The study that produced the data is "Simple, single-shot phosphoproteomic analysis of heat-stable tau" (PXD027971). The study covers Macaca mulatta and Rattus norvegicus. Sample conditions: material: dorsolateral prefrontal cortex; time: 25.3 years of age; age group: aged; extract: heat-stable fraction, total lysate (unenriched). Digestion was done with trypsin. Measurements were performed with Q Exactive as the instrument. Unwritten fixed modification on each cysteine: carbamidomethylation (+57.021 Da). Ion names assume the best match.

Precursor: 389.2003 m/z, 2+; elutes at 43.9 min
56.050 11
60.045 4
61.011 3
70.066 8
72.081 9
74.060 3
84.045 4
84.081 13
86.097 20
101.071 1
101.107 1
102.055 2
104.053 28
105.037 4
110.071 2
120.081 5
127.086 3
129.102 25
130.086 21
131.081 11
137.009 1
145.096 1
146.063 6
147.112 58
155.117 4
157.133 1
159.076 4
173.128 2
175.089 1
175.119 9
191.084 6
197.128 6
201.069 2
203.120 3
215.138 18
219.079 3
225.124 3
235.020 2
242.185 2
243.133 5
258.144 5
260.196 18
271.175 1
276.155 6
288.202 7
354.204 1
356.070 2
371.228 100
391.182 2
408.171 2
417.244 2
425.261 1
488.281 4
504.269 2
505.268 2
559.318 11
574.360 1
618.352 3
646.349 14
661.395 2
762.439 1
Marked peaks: y1 at 175.12, y2 at 288.20, y3 at 417.24, y4 at 488.28, y5 at 559.32, y6 at 646.35, b2 at 219.08, y2-NH3 at 271.18, b2-H2O at 201.07, a2 at 191.08, Imm-S at 60.05, Imm-E-H2O at 84.05, Imm-L/I at 86.10, Imm-E at 102.06, Imm-M at 104.05
Top hit: MSAAELR, probability 0.99
Mods: none
Molecular formula: C31H56N10O11S
Calculated monoisotopic mass: 776.3851 Da
Precursor mass error: +1.3 ppm
Bonds covered: 6 of 6
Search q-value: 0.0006
Neutral mass: 776.386 Da
Residues whose order the peaks leave open: none